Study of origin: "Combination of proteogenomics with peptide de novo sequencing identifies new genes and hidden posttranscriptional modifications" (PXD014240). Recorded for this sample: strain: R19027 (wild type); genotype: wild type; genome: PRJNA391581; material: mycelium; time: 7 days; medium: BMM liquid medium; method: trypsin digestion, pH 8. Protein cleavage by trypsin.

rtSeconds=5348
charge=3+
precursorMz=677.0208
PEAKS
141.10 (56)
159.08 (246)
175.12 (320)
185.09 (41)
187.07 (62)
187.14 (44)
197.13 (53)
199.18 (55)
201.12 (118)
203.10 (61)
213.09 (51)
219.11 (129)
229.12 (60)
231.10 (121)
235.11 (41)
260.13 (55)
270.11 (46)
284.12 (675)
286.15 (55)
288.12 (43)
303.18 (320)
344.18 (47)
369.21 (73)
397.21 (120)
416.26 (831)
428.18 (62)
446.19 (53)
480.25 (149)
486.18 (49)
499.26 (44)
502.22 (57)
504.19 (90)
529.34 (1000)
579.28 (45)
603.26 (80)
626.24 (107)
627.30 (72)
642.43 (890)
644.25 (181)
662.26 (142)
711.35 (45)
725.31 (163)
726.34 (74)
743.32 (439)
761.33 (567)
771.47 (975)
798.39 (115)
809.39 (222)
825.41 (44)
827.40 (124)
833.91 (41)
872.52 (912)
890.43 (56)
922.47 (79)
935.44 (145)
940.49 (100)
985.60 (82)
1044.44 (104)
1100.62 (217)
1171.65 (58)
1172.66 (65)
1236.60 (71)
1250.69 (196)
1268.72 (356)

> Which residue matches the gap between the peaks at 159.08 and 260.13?
For a gap of 101.05, the match is threonine (T), with residue mass 101.05.

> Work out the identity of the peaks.
175.12	y1+
303.18	y2+
416.26	y3+
529.34	y4+
642.43	y5+
771.47	y6+
872.52	y7+
985.60	y8+
1100.62	y9+
1268.72	y11+
159.08	b2+
260.13	b3+
446.19	b5+
662.26	b7+
761.33	b8+
1044.44	b11+
286.15	y2-NH3+
428.18	b5-H2O+
644.25	b7-H2O+
743.32	b8-H2O+
187.07	internal GE
197.13	internal VP
201.12	internal DL-CO
203.10	internal ET-CO
213.09	internal ET-H2O
229.12	internal DL
231.10	internal ET
270.11	internal TGE-H2O
284.12	internal PAD
288.12	internal TGE
344.18	internal LTE
397.21	internal PADL
627.30	internal PADLTE

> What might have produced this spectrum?
SATGETDVPADLTELILQR (confidence 0.99)

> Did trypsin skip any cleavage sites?
No missed sites.

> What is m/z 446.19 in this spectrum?
The signal at m/z 446.19 is annotated b5+: the first 5 residues (SATGE), charge 1+.

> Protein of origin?
Chitin synthase (SMACR_07828, A0A8S8ZTH5), residues 511 to 529.

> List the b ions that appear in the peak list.
b2, b3, b5, b7, b8 and b11.